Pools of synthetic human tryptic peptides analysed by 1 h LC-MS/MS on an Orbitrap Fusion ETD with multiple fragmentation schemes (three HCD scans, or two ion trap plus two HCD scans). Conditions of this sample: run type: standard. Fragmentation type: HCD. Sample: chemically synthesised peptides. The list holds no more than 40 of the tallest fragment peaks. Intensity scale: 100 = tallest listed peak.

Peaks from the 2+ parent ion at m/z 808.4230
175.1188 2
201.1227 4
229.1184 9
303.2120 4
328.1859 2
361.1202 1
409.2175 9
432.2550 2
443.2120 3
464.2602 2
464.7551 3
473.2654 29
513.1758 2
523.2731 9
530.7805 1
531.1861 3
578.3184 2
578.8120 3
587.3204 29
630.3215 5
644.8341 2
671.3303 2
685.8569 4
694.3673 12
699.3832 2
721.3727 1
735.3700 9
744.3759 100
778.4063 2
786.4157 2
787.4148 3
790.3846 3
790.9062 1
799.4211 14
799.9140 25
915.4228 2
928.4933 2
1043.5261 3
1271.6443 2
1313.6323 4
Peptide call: VEVDLDQTQRERK
Confidence: confident
Other contenders: none
Mods: none | Molecular formula: C66H114N22O25 | Calculated monoisotopic mass: 1614.8325 Da | Precursor mass error: -0.7 ppm | Precursor neutral mass: 1614.831 Da | Stretches of unproven order: V1-E2, Q7-R10
Ions assigned: 473.2654 -> y7^2+; 587.3204 -> y9^2+; 799.9140 -> precursor-NH3^2+; 799.4211 -> precursor-H2O^2+; 694.3673 -> y11^2+; 229.1184 -> b2; 735.3700 -> b12^2+; 303.2120 -> y2; 685.8569 -> y11-NH3^2+; 201.1227 -> a2; 1313.6323 -> b11; 443.2120 -> b4; 1043.5261 -> y8-NH3; 578.8120 -> y9-NH3^2+; 464.7551 -> y7-NH3^2+; 464.2602 -> y7-H2O^2+; 928.4933 -> y7-NH3; 328.1859 -> b3; 644.8341 -> y10^2+; 1271.6443 -> y10-NH3; 671.3303 -> b6; 432.2550 -> y3; 699.3832 -> y5-NH3; 578.3184 -> y9-H2O^2+; 530.7805 -> y8^2+